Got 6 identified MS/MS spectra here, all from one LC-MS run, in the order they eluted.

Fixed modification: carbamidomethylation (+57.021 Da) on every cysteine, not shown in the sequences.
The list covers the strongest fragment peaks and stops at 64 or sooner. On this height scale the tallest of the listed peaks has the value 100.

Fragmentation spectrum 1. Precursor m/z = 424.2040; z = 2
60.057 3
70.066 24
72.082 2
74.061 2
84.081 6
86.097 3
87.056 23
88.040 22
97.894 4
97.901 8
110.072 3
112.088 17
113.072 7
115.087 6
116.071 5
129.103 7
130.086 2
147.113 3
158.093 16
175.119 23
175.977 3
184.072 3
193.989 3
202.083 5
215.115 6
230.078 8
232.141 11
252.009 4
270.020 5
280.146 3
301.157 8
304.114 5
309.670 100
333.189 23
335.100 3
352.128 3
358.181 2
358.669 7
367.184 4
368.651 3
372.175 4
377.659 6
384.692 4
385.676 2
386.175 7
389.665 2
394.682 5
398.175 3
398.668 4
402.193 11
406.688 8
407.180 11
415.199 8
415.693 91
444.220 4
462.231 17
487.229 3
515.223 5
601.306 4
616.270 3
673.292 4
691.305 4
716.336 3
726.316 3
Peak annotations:
175.119  y1 +R
232.141  y2 +G
333.189  y3 +T
462.231  y4 +E
309.670  y5++ +R
367.184  y6++ +D
230.078  b2 +ND
386.175  b3 +R
515.223  b4 +E
616.270  b5 +T
673.292  b6 +G
158.093  y1-NH3
215.115  y2-NH3
444.220  y4-H2O
601.306  y5-NH3
301.157  y5-NH3++
716.336  y6-NH3
358.669  y6-NH3++
87.056  a1
202.083  a2
358.181  a3
487.229  a4
415.199  p-H2O++
415.693  p-NH3++
74.061  imm T
88.040  imm D
112.088  imm R-NH3
Top hit: NDRETGR [confident, 99%]

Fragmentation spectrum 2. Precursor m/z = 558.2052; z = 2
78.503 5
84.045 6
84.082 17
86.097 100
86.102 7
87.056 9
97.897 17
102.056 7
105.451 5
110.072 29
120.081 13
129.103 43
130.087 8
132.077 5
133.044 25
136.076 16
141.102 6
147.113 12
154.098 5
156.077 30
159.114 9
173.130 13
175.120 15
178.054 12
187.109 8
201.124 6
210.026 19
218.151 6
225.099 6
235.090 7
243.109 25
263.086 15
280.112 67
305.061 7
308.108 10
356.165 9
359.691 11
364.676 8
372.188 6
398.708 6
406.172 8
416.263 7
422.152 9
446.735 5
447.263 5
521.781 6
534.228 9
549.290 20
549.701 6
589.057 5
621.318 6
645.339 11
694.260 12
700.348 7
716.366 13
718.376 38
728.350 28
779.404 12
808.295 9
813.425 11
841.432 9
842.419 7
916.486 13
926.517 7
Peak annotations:
156.077  y1 +H
243.109  y2 +S
406.172  y3 +Y
534.228  y5 +GA
694.260  y6 +C
808.295  y7 +N
308.108  b2 +CF
422.152  b3 +N
225.099  y2-H2O
133.044  a1
280.112  a2
549.701  p-NH3++
87.056  imm N
110.072  imm H
120.081  imm F
136.076  imm Y
Top hit: CFNCGAYSH [confident, 99%]

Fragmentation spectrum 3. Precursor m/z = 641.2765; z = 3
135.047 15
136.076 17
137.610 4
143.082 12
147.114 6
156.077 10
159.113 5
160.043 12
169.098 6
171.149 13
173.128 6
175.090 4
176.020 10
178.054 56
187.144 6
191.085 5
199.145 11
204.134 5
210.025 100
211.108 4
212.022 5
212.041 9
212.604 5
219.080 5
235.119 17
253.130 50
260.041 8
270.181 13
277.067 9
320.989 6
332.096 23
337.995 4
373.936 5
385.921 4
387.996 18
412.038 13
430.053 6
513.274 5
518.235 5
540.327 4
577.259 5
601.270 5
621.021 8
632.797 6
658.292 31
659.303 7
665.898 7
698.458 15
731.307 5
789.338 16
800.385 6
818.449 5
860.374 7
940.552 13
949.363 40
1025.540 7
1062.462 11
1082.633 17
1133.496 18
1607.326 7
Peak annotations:
156.077  y1 +H
253.130  y2 +P
601.270  y5 +GYQ
658.292  y6 +G
789.338  y7 +M
860.374  y8 +A
219.080  b2 +SM
949.363  b9
1062.462  b10 +I
1133.496  b11 +A
235.119  y2-H2O
191.085  a2
136.076  imm Y
Top hit: SMDGARDSEIAMGGYQPH [fairly confident, 90%]

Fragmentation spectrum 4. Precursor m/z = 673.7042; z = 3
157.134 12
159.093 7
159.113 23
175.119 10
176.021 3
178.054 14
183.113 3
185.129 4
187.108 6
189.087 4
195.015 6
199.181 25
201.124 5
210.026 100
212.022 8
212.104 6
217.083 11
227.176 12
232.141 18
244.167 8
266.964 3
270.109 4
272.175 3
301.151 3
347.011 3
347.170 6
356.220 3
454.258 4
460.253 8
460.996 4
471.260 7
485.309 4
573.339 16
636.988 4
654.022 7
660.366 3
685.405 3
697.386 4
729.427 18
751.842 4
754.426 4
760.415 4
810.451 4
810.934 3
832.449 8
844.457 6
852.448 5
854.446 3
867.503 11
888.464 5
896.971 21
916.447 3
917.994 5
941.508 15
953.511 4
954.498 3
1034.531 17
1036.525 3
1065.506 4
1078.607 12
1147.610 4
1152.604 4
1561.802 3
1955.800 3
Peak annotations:
175.119  y1 +R
232.141  y2 +G
347.170  y3 +N(deam)
460.253  y4 +I
573.339  y5 +L
729.427  y7 +GV
844.457  y8 +D
941.508  y9 +P
471.260  y9++
1152.604  y11 +PN
832.449  y16++
896.971  y17++ +E
953.511  y18++ +L
227.176  b2 +LL
356.220  b3 +E
754.426  b7
867.503  b8 +L
1078.607  b10 +PN
888.464  y17-NH3++
199.181  a2
270.109  PDG internal
Top hit: LLEAGRNLPNPDGVLIN(deam)GR [confident, 99%]

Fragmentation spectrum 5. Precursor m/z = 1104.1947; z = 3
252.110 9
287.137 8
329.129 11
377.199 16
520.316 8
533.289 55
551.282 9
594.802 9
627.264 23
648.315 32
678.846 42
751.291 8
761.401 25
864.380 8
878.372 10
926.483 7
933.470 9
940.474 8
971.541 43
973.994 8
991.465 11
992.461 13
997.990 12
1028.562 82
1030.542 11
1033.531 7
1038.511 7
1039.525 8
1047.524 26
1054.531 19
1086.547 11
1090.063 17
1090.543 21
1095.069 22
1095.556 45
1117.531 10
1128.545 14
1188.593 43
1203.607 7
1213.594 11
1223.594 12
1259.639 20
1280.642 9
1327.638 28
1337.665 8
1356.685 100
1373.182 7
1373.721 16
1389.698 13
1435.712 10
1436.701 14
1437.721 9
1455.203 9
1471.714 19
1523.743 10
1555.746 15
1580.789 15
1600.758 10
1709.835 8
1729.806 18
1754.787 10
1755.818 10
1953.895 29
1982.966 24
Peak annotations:
377.199  y3 +AMR
533.289  y5 +GV
648.315  y6 +D
761.401  y7 +I
971.541  y9 +PL
1028.562  y10 +G
1188.593  y11 +C
594.802  y11++
1259.639  y12 +A
1356.685  y13 +P
678.846  y13++
1471.714  y14 +D
1600.758  y15 +E
1729.806  y16 +E
1982.966  y19 +PGV
1117.531  y21++ +HN
1223.594  y23++ +VI
1337.665  y25++ +DI
1373.182  y26++ +A
1555.746  y29++ +SDY
287.137  b3 +AQS
751.291  b7
864.380  b8 +I
1213.594  b11 +VIH
1327.638  b12 +N
1580.789  b15 +PGV
1709.835  b16 +E
1953.895  b18 +ED
252.110  HN internal
329.129  PAC internal
627.264  PGVEED internal
Top hit: AQSDYADIVIHNPGVEEDPACGPLIDGVAMR isolated at M+1 [confident, 99%]

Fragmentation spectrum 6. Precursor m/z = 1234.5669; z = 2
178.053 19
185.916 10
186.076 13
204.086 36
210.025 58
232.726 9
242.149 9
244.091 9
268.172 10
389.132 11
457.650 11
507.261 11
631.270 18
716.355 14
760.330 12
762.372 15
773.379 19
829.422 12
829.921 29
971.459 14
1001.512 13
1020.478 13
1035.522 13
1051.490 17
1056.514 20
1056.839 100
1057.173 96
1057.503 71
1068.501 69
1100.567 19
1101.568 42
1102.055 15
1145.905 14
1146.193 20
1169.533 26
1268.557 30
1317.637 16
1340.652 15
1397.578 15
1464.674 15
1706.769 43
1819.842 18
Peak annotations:
971.459  y11
1068.501  y12 +P
1169.533  y13 +T
1706.769  y18
1819.842  y19 +L
389.132  b4
762.372  b7 +LFL
1051.490  y12-NH3
631.270  b6-H2O
Top hit: SEGDLFLN(deam)GAFFTPSGGGASSSYAK [fairly confident, 90%]

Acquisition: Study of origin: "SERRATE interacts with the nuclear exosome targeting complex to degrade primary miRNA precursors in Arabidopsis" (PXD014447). Source organism: Arabidopsis thaliana. Co-immunoprecipitation with tagged NEXT complex subunits (ZCCHC8A, ZCCHC8B, RBM7) and SERRATE from Arabidopsis flowers was used to identify interaction partners, compared with control IPs in wild-type Col-0. The study tests whether SERRATE recruits the nuclear exosome targeting complex to degrade primary miRNA precursors. Enzyme: trypsin. The peptides were measured on Q Exactive.